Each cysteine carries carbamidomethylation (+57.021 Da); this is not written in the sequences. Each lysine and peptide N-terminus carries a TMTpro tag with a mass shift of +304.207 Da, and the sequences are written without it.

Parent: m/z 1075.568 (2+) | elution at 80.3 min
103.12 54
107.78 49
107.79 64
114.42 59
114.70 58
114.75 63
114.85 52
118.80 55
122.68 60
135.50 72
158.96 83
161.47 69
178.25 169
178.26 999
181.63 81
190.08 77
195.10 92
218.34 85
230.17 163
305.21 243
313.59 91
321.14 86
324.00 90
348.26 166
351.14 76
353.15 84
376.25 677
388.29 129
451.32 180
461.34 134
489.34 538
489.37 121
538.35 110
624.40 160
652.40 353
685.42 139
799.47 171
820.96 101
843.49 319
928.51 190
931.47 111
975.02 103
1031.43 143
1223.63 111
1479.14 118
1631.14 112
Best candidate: ALYFEYTDGTFSK
Confidence: 99%
PTMs: only the fixed ones | Chemical formula: C89[13C]14H150N16[15N]4O29 | Share of listed intensity explained: 47% | Cleavages seen: 9 of 12 | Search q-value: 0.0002 | From protein: Ceruloplasmin (Cp, Q61147) | Position in protein: 70-82
Explained peaks: intact tag at 305.21, a1 at 348.26, b1 at 376.25, y1 at 451.32, a2 at 461.34, b2 at 489.34, y2 at 538.35, a3 at 624.40, b3 at 652.40, y3 at 685.42, b4 at 799.47, y5 at 843.49, b5 at 928.51

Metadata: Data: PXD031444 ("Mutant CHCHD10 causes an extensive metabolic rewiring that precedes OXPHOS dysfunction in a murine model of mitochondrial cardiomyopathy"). Species sampled: Mus musculus. Recorded for this sample: material: heart. Cleaved with trypsin. Spectra from Orbitrap Fusion Lumos, fragmentation method HCD.